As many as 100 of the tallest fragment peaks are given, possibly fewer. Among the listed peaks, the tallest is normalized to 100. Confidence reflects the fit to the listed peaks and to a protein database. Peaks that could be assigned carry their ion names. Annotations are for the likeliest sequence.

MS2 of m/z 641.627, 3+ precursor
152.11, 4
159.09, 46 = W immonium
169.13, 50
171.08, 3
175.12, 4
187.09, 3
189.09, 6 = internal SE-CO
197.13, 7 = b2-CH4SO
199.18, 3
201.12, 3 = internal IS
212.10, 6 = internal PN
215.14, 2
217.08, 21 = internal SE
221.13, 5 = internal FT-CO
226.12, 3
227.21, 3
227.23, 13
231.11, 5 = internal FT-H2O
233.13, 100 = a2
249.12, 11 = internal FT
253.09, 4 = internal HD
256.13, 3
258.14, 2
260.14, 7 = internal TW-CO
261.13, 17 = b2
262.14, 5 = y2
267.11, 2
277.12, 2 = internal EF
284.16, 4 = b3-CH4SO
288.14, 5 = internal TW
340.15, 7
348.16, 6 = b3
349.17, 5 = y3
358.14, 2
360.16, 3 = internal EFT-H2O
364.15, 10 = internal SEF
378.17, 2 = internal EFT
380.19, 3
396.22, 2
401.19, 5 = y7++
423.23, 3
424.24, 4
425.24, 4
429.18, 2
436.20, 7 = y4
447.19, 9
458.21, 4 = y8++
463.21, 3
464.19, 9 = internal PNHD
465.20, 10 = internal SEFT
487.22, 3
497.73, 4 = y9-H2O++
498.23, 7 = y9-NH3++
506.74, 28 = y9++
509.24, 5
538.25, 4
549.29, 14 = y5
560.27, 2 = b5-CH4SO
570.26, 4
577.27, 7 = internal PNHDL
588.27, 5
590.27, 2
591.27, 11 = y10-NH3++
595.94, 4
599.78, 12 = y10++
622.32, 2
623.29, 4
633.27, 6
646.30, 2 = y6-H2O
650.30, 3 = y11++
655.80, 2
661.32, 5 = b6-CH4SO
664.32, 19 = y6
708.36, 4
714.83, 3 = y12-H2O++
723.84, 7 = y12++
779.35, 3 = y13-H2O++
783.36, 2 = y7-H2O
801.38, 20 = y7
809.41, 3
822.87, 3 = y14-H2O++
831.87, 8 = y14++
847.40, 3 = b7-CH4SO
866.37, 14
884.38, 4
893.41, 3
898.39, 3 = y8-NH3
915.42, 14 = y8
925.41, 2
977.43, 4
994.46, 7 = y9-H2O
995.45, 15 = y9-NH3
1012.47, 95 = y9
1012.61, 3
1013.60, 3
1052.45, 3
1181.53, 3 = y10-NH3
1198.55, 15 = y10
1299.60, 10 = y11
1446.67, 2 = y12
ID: M[+15.9949]ISEFTWPNHDLSSDK
Certainty: confident, 99%
Modified residues: oxidation on M1; Elemental formula: C84H123N21O29S; Matched intensity: 75%; Cleavages seen: 13 of 15; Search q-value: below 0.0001; Observed mass: 1921.859 Da; Order taken from the database: M1-I2, D15-K16

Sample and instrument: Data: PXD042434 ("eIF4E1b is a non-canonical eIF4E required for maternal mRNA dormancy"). The specimen is from Danio rerio. Cleaved with trypsin. The technique used to fragment the peptides was HCD.